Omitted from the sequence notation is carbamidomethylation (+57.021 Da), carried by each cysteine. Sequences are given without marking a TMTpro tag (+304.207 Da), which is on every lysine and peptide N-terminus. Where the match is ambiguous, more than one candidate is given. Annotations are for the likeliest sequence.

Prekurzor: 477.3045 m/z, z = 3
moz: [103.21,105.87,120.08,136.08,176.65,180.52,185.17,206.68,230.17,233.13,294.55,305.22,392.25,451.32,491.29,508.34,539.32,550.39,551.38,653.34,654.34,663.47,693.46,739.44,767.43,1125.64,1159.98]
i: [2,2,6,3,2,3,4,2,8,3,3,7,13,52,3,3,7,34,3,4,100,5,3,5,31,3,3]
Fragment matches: 120.08 [imm. F], 305.22 [intact tag], 392.25 [b1], 451.32 [y1], 539.32 [b2], 550.39 [y2], 654.34 [b3], 663.47 [y3], 767.43 [b4]
Likeliest peptide: SFDLLVK
Reliability: confident, 99%
Lower-ranked matches: none close
Modified residues: only the fixed ones | Formula: C55[13C]14H114N10[15N]4O17 | Bonds covered: 6 of 6 | Species: Mus musculus | Measured neutral mass: 1428.892 Da | Stretches of unproven order: none

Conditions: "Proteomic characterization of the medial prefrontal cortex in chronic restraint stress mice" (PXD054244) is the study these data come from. Derived from Mus musculus. Sample details: material: medial prefrontal cortex. Proteolysis: trypsin. What were the spectra measured on? Orbitrap Fusion Lumos.